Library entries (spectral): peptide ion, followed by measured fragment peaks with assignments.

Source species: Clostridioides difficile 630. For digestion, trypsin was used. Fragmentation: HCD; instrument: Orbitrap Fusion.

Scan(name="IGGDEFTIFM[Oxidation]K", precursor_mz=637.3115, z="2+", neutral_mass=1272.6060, mz_array=[146.901,147.113,171.112,173.426,173.445,173.772,190.100,197.128,225.124,228.134,294.148,377.218,441.218,667.392,702.307,738.420,802.431,821.461,952.561,960.015,977.202,1039.521,1051.541,1096.535,1109.384,1160.528], intensity_array=[0.046,0.053,0.106,0.213,1.000,0.053,0.050,0.093,0.079,0.102,0.116,0.150,0.203,0.127,0.080,0.102,0.082,0.086,0.070,0.068,0.073,0.099,0.095,0.186,0.074,0.096], label=["","y1","b2","","","","","","","b3","y2","y3-CH4SO","y3","","b7-H2O","y6-CH4SO","","","","","","","","y10-CH4SO","","y10"])
Reliability: 0.99

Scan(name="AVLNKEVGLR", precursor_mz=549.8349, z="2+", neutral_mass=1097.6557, mz_array=[147.112,169.096,171.113,173.437,175.120,175.461,185.164,186.124,192.068,200.139,201.070,210.122,211.107,217.222,219.880,226.118,228.134,243.144,256.128,284.198,339.201,345.224,351.217,399.729,408.240,422.240,444.291,447.261,456.269,464.782,485.277,514.316,517.268,541.315,541.827,573.333,638.356,655.377,675.378,701.432,746.410,798.448,815.474,817.489,826.444,843.468,911.531,928.559,930.558], intensity_array=[0.040,0.066,0.513,1.000,0.239,0.033,0.058,0.037,0.035,0.056,0.034,0.036,0.036,0.036,0.042,0.134,0.118,0.073,0.107,0.061,0.076,0.181,0.094,0.091,0.246,0.150,0.371,0.079,0.127,0.228,0.055,0.070,0.049,0.097,0.051,0.628,0.054,0.052,0.117,0.468,0.087,0.159,0.796,0.079,0.097,0.433,0.157,0.676,0.085], label=["","","b2","","y1","","","","","internal LN-CO","","","","","","","internal LN","internal NK","","b3","","y3","y6(2+)","y7-NH3(2+)","y7(2+)","","y4","","y8-NH3(2+)","y8(2+)","","y9(2+)","","prec-NH3(2+)","","y5","b6-NH3","b6","","y6","","y7-NH3","y7","","","","y8-NH3","y8",""])
Reliability: 0.99